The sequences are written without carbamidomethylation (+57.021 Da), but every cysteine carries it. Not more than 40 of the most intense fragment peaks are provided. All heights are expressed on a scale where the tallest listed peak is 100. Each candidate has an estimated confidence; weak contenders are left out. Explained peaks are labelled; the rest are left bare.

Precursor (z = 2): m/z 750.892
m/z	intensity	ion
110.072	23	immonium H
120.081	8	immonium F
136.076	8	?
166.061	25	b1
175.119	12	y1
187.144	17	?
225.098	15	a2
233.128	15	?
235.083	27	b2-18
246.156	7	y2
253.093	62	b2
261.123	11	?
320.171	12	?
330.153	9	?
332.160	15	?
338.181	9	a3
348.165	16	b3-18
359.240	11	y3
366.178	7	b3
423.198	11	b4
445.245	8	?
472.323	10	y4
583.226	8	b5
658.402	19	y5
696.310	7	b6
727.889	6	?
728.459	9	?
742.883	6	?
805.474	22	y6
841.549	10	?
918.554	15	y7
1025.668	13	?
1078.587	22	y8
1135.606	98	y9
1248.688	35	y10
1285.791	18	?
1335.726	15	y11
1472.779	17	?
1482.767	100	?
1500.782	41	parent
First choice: (fo)-HSIGCLFWLLAR
Assignment confidence: 90%
Also possible: none in contention
Elemental formula: C70H105N19O16S; Calculated monoisotopic mass: 1499.7707 Da; Share of listed intensity explained: 66%; Cleavages seen: 11 of 11; Observed mass: 1499.769 Da; Residues the ladder does not order: none

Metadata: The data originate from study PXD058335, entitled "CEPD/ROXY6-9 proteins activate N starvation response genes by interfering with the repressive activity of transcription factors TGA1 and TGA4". Taxonomy: Arabidopsis thaliana. Experimental condition: strain: Col-0; material: root; treatment: biotin 150 µM, 1 h; extract: streptavidin pull-down of biotinylated proteins. The enzyme used for digestion was trypsin. Which instrument? Q Exactive HF. Peaks come from MaxQuant's processed lists, in which most multiply charged fragments are given as 1+.